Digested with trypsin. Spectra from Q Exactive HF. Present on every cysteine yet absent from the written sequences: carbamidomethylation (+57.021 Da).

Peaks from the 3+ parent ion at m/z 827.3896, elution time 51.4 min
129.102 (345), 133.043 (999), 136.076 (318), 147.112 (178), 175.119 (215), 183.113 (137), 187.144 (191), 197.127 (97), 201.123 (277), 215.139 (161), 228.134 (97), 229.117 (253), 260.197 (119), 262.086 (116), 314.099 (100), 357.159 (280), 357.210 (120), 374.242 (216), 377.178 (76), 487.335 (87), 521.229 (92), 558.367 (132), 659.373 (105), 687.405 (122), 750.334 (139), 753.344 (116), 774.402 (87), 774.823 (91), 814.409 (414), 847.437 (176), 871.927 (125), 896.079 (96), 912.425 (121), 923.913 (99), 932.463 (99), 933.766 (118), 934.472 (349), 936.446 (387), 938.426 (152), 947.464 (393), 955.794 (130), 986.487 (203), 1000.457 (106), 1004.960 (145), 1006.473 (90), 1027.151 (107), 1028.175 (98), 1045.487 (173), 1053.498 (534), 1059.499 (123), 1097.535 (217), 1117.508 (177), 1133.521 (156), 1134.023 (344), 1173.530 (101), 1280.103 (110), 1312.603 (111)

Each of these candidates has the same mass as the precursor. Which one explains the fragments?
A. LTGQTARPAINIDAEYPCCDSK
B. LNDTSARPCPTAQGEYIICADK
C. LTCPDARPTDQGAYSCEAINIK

C, i.e. LTCPDARPTDQGAYSCEAINIK. Matched ions (b and y): 4 for A, 2 for B and 14 for C.

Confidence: almost certain
What each peak is: [(133.04, "imm C(cam)"), (1053.50, "y19++"), (947.46, "y17++"), (934.47, "y8"), (129.10, "y1-H2O"), (1134.02, "y20++ isotope"), (136.08, "imm Y"), (357.16, "b3-H2O"), (1097.54, "y9"), (374.24, "y3"), (187.14, "a2"), (147.11, "y1"), (847.44, "y7"), (215.14, "b2"), (1133.52, "y20++"), (1004.96, "y18++"), (558.37, "y5"), (687.41, "y6"), (357.21, "y3-NH3"), (260.20, "y2"), (1312.60, "b12"), (197.13, "b2-H2O")]